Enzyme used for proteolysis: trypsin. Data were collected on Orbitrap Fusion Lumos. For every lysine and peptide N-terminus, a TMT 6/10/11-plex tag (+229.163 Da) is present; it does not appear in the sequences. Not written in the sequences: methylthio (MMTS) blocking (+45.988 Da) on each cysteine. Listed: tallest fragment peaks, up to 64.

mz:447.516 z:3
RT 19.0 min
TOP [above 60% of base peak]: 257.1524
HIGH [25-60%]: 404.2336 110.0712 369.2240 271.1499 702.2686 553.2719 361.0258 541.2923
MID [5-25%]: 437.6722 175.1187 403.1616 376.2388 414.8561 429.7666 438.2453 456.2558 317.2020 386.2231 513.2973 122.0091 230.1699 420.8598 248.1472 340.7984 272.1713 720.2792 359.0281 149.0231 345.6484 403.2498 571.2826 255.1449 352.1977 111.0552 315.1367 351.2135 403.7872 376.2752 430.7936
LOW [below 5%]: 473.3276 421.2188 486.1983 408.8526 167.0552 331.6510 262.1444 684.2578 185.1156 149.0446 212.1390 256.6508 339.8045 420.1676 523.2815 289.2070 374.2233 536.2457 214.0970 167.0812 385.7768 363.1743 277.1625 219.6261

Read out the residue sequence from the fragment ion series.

Converting the precursor at m/z 447.516 (3+) to neutral mass gives 1339.526 Da.

y series, reading in from the C-terminus, initial value water plus a proton (19.018):
y1 175.1187: +156.1009 = R
y2 272.1713: +97.0526 = P
y3 369.2240: +97.0527 = P
From the end of the y ladder to the whole peptide (MH+): 971.31 = a stretch of undetermined residues

The b series goes from the N-terminus, and its starting value is a proton (1.007):
b1 317.2020: +316.1947 = S with the terminal +229.16
b2 404.2336: +87.0316 = S
b3 541.2923: +137.0587 = H

Between the cleavages of b 541.2923 and y 369.2240, by the precursor mass: 431.02 = a stretch of undetermined residues

Combined: SSH(431.02 Da)PPR. These steps give only the mass of each gap.

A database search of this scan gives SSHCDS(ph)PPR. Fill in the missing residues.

431.02: C(mmts)DS(ph), 431.022 by calculation
Calculated mass 1339.525 Da; observed 1339.526 Da.

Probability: 0.99
Peak assignments:
| m/z | ion |
|---|---|
| 175.1187 | y1 |
| 272.1713 | y2 |
| 369.2240 | y3 |
| 185.1156 | y3²⁺ |
| 317.2020 | b1 |
| 404.2336 | b2 |
| 541.2923 | b3 |
| 271.1499 | b3²⁺ |
| 345.6484 | b4²⁺ |
| 403.1616 | b5²⁺ |
| 255.1449 | y2-NH3 |
| 351.2135 | y3-H2O |
| 352.1977 | y3-NH3 |
| 438.2453 | y4-H3PO4 |
| 219.6261 | y4-H3PO4²⁺ |
| 553.2719 | y5-H3PO4 |
| 702.2686 | y6-H3PO4 |
| 420.1676 | y7-H3PO4²⁺ |
| 386.2231 | b2-H2O |
| 523.2815 | b3-H2O |
| 262.1444 | b3-H2O²⁺ |
| 437.6722 | b6-H3PO4²⁺ |
| 486.1983 | b7-H3PO4²⁺ |
| 289.2070 | a1 |
| 376.2388 | a2 |
| 513.2973 | a3 |
| 414.8561 | prec-H3PO4³⁺ |
| 110.0712 | immonium H |
| 230.1699 | tag ion |